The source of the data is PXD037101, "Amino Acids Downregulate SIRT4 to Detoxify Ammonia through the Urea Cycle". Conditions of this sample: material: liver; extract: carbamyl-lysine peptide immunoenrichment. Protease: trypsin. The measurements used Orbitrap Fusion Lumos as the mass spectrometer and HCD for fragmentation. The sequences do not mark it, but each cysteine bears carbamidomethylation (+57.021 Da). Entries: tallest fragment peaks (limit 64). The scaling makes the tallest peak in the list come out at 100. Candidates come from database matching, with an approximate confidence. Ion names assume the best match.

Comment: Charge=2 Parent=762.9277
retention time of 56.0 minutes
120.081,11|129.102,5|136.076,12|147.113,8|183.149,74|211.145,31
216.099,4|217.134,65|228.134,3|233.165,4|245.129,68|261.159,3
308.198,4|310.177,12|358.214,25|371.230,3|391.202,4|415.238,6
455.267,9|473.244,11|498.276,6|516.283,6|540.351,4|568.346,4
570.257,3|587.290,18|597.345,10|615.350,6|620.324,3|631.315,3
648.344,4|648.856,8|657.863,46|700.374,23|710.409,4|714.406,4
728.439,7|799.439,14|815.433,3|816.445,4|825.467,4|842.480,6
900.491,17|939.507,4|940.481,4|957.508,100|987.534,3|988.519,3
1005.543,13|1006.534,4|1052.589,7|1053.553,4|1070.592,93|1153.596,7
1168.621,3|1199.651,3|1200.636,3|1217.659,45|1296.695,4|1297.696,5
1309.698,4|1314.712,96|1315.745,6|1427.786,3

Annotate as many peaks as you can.
m/z 120.081: immonium F
m/z 129.102: y1-H2O
m/z 136.076: immonium Y
m/z 147.113: y1
m/z 183.149: a2
m/z 211.145: b2
m/z 217.134: int PF-CO
m/z 228.134: int LN
m/z 233.165: int FL-CO
m/z 245.129: int PF
m/z 261.159: int FL
m/z 308.198: b3
m/z 310.177: y2
m/z 358.214: int LPF
m/z 371.230: int LGTV
m/z 391.202: int LNY
m/z 415.238: int PFLG
m/z 455.267: b4
m/z 473.244: y3
m/z 516.283: int PFLGT
m/z 568.346: b5
m/z 570.257: y4-NH3
m/z 587.290: y4
m/z 615.350: int PFLGTV
m/z 648.856: y11-H2O++
m/z 657.863: y11++
m/z 700.374: y5
m/z 714.406: y12++
m/z 799.439: y6
m/z 900.491: y7
m/z 939.507: y8-H2O
m/z 940.481: y8-NH3
m/z 957.508: y8
m/z 1052.589: y9-H2O
m/z 1053.553: y9-NH3
m/z 1070.592: y9
m/z 1199.651: y10-H2O
m/z 1200.636: y10-NH3
m/z 1217.659: y10
m/z 1296.695: y11-H2O
m/z 1297.696: y11-NH3
m/z 1314.712: y11
m/z 1427.786: y12

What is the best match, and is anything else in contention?
1) PLPFLGTVLNYYK, 0.99

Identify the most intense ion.
m/z 957.508: y8, the last 8 residues (GTVLNYYK), charge 1+.

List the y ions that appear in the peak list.
y1, y2, y3, y4, y5, y6, y7, y8, y9, y10, y11 and y12.

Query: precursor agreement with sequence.
The calculated m/z is 762.9267, so the error is +1.3 ppm.